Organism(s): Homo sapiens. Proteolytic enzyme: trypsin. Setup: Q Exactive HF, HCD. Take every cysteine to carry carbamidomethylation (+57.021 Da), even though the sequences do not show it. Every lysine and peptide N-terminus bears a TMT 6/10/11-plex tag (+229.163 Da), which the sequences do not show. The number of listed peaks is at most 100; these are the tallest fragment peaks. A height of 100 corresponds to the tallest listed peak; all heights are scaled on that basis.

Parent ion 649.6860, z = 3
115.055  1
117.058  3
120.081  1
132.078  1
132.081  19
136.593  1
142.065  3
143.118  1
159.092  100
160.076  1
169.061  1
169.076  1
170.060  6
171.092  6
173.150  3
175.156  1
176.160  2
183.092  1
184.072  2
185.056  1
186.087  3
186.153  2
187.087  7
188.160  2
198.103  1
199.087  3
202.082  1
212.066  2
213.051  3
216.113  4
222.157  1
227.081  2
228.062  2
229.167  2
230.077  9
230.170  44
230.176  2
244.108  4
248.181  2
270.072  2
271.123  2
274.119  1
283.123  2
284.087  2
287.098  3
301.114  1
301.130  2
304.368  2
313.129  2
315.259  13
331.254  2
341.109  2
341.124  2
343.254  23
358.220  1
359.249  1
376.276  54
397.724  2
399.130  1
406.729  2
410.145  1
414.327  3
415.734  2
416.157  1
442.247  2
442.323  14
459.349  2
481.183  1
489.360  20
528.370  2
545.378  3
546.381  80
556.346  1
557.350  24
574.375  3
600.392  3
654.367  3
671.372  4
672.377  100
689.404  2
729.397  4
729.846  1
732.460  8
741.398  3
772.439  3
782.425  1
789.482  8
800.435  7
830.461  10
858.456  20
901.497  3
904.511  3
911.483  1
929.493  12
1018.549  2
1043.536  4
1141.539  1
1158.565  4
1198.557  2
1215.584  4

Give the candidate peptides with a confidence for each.
1) IVDDWANDGWGLK, probability 99%

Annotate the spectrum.
159.092: immonium W, 186.087: internal AN, 202.082: internal ND-CO, 216.113: internal GW-CO, 230.077: internal ND, 230.170: intact tag, 244.108: internal GW, 287.098: internal NDG, 301.114: internal AND, 301.130: internal GWG, 315.259: a1, 343.254: b1, 358.220: y4-NH3 2+, 359.249: y1-NH3, 376.276: y1, 414.327: a2, 416.157: internal DGWG, 442.323: b2, 489.360: y2, 528.370: y3-H2O, 546.381: y3, 557.350: b3, 654.367: b4-H2O, 672.377: b4, 732.460: y4, 789.482: y5, 830.461: a5, 858.456: b5, 901.497: a6, 904.511: y6, 911.483: b6-H2O, 929.493: b6, 1018.549: y7, 1043.536: b7, 1141.539: b8-NH3, 1158.565: b8, 1198.557: b9-NH3, 1215.584: b9

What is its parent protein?
Calnexin (CANX, P27824), residues 446 to 458.